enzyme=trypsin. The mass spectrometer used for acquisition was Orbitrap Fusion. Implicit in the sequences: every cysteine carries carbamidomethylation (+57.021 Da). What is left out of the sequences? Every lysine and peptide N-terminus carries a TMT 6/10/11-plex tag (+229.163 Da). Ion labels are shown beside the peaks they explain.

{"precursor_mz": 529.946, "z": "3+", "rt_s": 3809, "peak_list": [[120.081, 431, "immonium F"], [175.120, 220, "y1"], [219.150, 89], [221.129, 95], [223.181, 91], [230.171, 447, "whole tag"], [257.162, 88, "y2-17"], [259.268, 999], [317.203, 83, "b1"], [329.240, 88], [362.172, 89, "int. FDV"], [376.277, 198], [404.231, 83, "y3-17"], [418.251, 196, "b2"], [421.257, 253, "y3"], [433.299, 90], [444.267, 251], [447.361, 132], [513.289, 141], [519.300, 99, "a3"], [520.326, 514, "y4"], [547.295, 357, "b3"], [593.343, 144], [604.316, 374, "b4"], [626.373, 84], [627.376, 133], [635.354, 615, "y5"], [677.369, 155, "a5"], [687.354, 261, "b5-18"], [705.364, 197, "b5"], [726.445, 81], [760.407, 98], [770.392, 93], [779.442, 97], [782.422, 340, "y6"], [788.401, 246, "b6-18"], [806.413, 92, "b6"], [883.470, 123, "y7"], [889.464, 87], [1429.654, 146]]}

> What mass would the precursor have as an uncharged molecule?
It comes to 1586.816 Da, via (m/z − 1.00728) × 3.

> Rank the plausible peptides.
STEGTTFDVFVR
Estimated confidence: 0.99
Other possibilities: nothing close